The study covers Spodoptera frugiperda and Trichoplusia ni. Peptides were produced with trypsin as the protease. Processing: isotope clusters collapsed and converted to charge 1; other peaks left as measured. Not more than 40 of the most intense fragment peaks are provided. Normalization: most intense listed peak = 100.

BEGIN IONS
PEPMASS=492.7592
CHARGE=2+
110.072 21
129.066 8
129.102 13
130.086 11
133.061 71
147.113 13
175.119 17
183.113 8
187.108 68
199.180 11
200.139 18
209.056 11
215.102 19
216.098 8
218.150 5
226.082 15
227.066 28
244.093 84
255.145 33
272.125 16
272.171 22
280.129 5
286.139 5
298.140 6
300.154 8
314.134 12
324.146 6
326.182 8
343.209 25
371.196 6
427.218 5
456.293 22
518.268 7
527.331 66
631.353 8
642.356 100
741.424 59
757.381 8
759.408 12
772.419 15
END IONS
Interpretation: DQVDALAPR (very high)
Modifications: none
Chemical formula: C41H69N13O15
Calculated monoisotopic mass: 983.5036 Da
Precursor mass error: +0.2 ppm
Explained intensity: 66%
Bonds covered: 7 of 8
Protein's organism: Spodoptera frugiperda
Annotation:
175.12: y1+
187.11: int VD-CO
215.10: int VD
216.10: a2+
226.08: b2-H2O+
227.07: b2-NH3+
244.09: b2+
255.15: y2-NH3+
272.17: y2+
286.14: int VDA
300.15: int DAL
326.18: y3-NH3+
343.21: y3+
456.29: y4+
527.33: y5+
642.36: y6+
741.42: y7+